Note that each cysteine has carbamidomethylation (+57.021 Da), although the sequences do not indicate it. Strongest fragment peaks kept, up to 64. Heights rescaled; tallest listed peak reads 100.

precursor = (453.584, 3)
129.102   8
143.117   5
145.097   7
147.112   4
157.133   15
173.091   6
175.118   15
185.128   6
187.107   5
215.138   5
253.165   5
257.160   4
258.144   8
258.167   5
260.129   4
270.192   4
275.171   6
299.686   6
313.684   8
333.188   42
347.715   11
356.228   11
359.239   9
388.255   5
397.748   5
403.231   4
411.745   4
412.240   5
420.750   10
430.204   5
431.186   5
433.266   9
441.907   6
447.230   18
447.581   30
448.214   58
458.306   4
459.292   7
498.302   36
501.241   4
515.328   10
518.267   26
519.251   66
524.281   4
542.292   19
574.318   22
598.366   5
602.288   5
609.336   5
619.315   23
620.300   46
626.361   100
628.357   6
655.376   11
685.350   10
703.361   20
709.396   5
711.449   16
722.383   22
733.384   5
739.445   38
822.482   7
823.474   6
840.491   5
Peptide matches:
- LRLDQLTAN[Deamidated]SAR	99%
Formula: C56H99N19O20
Monoisotopic mass: 1357.7314 Da
Matched intensity: 61%
Backbone bonds with an ion: 8 of 11
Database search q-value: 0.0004
Taxon: Homo sapiens
Observed mass: 1357.730 Da
Peak identities:
internal-TA-CO 145.10
internal-TA 173.09
y(1) 175.12
internal-LT 215.14
b(2)-NH3 253.17
y(5)++ 260.13
b(2) 270.19
b(5)++ 313.68
y(3) 333.19
b(7)-H2O++ 411.75
b(7)-NH3++ 412.24
b(7)++ 420.75
y(4)-H2O 430.20
y(4)-NH3 431.19
parent-H2O+++ 447.58
y(4) 448.21
b(4) 498.30
y(5)-H2O 501.24
y(5) 519.25
a(5) 598.37
y(6)-H2O 602.29
b(5)-NH3 609.34
y(6) 620.30
b(5) 626.36
a(6) 711.45
y(7) 733.38
b(6) 739.45
b(7)-H2O 822.48
b(7) 840.49

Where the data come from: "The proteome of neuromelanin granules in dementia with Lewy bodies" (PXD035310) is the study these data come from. Sample from Homo sapiens. Enzyme used for proteolysis: trypsin. The measurements used Orbitrap Fusion Lumos as the mass spectrometer and HCD for fragmentation.